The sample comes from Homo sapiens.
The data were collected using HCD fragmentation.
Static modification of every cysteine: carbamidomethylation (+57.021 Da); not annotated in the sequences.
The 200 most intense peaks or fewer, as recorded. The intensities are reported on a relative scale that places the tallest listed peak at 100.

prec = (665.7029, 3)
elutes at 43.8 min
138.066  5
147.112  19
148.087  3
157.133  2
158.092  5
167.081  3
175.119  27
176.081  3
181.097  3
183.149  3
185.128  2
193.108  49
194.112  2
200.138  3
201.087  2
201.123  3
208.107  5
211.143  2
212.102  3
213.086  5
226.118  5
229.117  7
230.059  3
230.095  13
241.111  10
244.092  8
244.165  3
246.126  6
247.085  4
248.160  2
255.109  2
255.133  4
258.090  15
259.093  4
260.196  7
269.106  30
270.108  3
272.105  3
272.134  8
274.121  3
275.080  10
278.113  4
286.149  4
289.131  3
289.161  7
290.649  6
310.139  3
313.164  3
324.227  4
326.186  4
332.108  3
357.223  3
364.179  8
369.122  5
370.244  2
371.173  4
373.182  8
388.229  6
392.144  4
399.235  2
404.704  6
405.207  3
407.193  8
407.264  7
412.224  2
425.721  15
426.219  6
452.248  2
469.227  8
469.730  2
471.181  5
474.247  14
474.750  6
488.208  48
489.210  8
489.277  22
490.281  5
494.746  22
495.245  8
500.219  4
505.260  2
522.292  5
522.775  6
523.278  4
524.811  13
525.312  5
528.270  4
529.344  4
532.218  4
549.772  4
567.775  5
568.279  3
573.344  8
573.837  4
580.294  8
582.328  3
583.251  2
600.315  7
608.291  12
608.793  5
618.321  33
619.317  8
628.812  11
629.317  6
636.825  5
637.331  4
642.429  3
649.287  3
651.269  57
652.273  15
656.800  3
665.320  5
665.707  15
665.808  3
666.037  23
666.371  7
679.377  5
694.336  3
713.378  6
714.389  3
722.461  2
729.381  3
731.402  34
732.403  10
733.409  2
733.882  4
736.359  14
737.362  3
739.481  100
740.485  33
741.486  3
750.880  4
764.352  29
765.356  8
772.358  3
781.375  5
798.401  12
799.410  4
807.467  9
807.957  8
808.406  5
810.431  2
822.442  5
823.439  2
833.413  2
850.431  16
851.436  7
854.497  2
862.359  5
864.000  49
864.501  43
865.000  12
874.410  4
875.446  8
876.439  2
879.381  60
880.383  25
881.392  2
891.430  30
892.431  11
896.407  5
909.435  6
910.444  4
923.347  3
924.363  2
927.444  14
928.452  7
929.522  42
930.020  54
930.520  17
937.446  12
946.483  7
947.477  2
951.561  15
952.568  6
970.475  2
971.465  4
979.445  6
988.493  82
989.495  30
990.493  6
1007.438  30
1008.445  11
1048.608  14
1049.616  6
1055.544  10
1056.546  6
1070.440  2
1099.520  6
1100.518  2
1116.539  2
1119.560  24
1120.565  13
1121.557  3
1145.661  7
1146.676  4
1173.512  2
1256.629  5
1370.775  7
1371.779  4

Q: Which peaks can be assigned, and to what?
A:
175.119: y1
529.344: y4
642.429: y5
739.481: y6
370.244: y6²⁺
951.561: y8
1048.608: y9
524.811: y9²⁺
1145.661: y10
573.344: y10²⁺
1370.775: y12
807.467: y14²⁺
864.000: y15²⁺
929.522: y16²⁺
269.106: b2
469.227: b4
313.164: b5²⁺
850.431: b7
425.721: b7²⁺
474.247: b8²⁺
522.775: b9²⁺
1256.629: b11
628.812: b11²⁺
733.882: b13²⁺
158.092: y1-NH3
286.149: y2-NH3
399.235: y3-NH3
722.461: y6-NH3
364.179: b3-H2O
608.291: b5-NH3
833.413: b7-NH3
241.111: a2
822.442: a7
665.707: prec³⁺
310.139: int PPD
324.227: int PLL
357.223: int LSR
407.193: int PPPD
270.108: b2+i
426.219: b7²⁺+i
474.750: b8²⁺+i
523.278: b9²⁺+i
525.312: y9²⁺+i
629.317: b11²⁺+i
666.037: prec³⁺+i
666.371: prec³⁺+2i
740.485: y6+i
741.486: y6+2i
823.439: a7+i
851.436: b7+i
864.501: y15²⁺+i
865.000: y15²⁺+2i
930.020: y16²⁺+i
930.520: y16²⁺+2i
952.568: y8+i
1049.616: y9+i
1371.779: y12+i

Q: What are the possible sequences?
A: HMLSRPQPPPDPLLLQR 99%

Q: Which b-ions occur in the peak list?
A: b2, b4, b5, b7, b8, b9, b11 and b13.

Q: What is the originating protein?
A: Fermitin family homolog 3 (FERMT3, Q86UX7), residues 196 to 212.